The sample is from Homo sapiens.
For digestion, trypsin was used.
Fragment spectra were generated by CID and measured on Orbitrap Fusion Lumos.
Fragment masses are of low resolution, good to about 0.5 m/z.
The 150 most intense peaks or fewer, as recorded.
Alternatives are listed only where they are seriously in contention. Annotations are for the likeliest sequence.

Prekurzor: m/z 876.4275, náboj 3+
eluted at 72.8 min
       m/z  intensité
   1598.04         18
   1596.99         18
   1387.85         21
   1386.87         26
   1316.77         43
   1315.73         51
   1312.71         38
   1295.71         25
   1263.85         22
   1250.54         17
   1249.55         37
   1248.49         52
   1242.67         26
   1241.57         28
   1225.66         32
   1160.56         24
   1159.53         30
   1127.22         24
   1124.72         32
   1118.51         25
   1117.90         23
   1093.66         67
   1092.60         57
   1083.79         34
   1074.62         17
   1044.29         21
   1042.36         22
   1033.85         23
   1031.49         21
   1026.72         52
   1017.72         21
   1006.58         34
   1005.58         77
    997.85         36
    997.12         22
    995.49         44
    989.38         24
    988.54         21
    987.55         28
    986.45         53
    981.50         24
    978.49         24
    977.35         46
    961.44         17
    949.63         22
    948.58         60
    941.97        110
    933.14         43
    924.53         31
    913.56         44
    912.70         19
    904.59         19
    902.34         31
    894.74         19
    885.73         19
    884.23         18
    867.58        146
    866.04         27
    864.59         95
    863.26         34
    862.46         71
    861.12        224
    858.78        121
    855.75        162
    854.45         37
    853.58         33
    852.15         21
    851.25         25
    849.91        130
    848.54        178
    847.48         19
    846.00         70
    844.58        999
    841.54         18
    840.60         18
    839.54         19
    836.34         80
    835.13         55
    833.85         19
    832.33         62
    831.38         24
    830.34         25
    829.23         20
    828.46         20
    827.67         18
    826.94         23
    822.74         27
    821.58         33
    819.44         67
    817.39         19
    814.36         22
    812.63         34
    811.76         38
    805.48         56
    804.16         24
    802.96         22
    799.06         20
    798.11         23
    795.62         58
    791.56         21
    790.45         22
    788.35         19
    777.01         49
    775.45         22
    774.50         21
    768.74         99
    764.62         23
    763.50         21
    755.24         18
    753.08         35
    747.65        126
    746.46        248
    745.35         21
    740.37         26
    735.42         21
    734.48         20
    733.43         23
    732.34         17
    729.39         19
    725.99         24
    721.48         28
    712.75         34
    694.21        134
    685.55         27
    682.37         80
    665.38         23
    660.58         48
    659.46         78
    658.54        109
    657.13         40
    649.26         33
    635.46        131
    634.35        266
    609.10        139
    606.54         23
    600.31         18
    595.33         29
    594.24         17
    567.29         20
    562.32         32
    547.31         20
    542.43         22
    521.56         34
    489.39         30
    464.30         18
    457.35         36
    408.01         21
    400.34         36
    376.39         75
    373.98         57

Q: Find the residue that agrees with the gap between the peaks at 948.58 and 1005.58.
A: Between the peaks lies a gap of 57.00, matching glycine (G), for which the residue mass is 57.02.

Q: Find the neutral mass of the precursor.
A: 2626.261 Da, found by subtracting 1.00728 from the m/z and multiplying the difference by 3.

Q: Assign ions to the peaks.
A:
562.32  y2
746.46  y4
948.58  y6
1005.58  y7
1092.60  y8
1241.57  y9
634.35  b3
1031.49  b7
1159.53  b8
609.10  b9++
1315.73  b10
658.54  b10++
694.21  b11++
768.74  b12++
844.58  y5-NH3
635.46  b3 isotope
747.65  y4 isotope
949.63  y6 isotope
1006.58  y7 isotope
1160.56  b8 isotope
1242.67  y9 isotope
1316.77  b10 isotope

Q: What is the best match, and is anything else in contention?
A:
* (tmt)-QYLPGNEQGVAC(mmts)SGSDPSWK(tmt), near certain

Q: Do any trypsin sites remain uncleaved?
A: No, none.